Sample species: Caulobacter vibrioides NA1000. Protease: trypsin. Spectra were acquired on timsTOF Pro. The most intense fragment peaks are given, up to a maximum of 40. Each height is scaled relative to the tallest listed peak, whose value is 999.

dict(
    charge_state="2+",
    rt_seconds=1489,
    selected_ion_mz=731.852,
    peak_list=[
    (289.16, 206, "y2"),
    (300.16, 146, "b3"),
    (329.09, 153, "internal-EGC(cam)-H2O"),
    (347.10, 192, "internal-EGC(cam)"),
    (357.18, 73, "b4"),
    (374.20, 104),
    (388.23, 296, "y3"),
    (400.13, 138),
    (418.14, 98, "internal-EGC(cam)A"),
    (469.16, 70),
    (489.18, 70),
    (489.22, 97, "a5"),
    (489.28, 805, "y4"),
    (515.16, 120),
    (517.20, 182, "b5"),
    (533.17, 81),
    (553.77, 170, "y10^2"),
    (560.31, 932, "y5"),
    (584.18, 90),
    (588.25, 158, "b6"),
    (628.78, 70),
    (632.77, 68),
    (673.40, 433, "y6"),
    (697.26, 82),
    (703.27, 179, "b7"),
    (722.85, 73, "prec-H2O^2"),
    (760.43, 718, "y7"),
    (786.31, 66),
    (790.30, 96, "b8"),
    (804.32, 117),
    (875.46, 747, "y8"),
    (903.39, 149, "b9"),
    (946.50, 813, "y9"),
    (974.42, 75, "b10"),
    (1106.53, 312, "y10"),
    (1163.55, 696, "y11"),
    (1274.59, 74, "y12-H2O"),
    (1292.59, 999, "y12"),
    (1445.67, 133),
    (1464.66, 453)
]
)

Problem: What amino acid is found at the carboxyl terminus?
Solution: Arginine [R].

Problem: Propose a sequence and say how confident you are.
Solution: AVEGC(cam)ADSLATVNR - 0.99

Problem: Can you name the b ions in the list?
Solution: b3, b4, b5, b6, b7, b8, b9 and b10.

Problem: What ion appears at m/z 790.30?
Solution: What appears at m/z 790.30 is b8, namely the first 8 residues (AVEGCADS), charge 1+.